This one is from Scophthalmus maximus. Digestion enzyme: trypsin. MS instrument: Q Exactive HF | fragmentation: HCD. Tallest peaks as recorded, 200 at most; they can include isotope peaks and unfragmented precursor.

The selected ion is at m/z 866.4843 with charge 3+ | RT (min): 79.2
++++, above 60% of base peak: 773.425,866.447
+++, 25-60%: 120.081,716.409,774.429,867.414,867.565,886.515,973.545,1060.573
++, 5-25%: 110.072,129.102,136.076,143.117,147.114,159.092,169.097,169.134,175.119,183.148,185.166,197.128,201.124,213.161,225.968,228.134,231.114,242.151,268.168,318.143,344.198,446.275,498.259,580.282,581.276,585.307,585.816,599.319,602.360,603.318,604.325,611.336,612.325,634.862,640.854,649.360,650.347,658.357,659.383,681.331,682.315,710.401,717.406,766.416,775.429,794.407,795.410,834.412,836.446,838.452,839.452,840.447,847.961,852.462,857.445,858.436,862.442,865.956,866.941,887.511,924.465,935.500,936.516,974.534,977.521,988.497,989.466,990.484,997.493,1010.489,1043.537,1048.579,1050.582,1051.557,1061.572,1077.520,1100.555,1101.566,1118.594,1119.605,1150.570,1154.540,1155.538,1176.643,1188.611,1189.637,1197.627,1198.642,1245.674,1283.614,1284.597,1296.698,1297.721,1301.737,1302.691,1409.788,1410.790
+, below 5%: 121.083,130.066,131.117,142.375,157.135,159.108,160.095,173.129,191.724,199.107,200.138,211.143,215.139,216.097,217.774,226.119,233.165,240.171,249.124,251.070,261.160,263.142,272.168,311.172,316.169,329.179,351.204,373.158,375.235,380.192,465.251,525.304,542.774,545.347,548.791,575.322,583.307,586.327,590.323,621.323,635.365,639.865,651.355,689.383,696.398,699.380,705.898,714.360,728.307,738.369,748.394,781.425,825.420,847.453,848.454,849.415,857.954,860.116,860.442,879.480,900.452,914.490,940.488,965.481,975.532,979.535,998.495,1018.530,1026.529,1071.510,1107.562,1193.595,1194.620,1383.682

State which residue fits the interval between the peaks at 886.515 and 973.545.
The residue mass of serine (S) is 87.032, which matches the gap of 87.030.

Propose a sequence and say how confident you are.
FTLPGIHGLNFVLQSSLGGGGVASLR
ID confidence: 0.90

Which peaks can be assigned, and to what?
110.072 (imm H); 120.081 (imm F); 121.083 (imm F+i); 173.129 (internal SL-CO); 175.119 (y(1)); 183.148 (internal LP-CO); 185.166 (internal VL-CO); 197.128 (internal TL-H2O); 200.138 (internal LN-CO); 201.124 (internal SL); 211.143 (internal LP); 213.161 (internal VL); 215.139 (internal TL); 216.097 (internal QS); 228.134 (internal LN); 231.114 (b(2)-H2O); 242.151 (internal LQ); 249.124 (b(2)); 311.172 (internal LQS-H2O); 329.179 (internal LQS); 344.198 (b(3)-H2O); 375.235 (y(3)); 446.275 (y(4)); 545.347 (y(5)); 585.816 (y(13)-H2O^2); 590.323 (b(11)-H2O^2); 599.319 (b(11)^2); 602.360 (y(6)); 659.383 (y(7)); 696.398 (b(13)-H2O^2); 699.380 (y(8)-NH3); 716.409 (y(8)); 717.406 (y(8)+i); 766.416 (b(7)); 773.425 (y(9)); 774.429 (y(9)+i); 775.429 (y(9)+2i); 847.453 (b(16)-H2O^2); 847.961 (b(16)-H2O^2+i); 879.480 (y(18)-NH3^2); 886.515 (y(10)); 887.511 (y(10)+i); 936.516 (b(9)); 973.545 (y(11)); 1018.530 (b(21)-NH3^2); 1043.537 (y(12)-NH3); 1050.582 (b(10)); 1060.573 (y(12)); 1061.572 (y(12)+i); 1118.594 (y(23)^2); 1188.611 (y(13)); 1197.627 (b(11)); 1296.698 (b(12)); 1301.737 (y(14)); 1409.788 (b(13)); 1410.790 (b(13)+i)

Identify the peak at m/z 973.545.
At m/z 973.545 the ion is y(11), which denotes the last 11 residues (SLGGGGVASLR), charge 1+.

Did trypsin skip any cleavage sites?
Zero.

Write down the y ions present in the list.
y1, y3, y4, y5, y6, y7, y8, y9, y10, y11, y12, y13, y14 and y23.

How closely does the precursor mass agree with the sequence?
The m/z should be 866.4781 in theory, so the error is +7.1 ppm.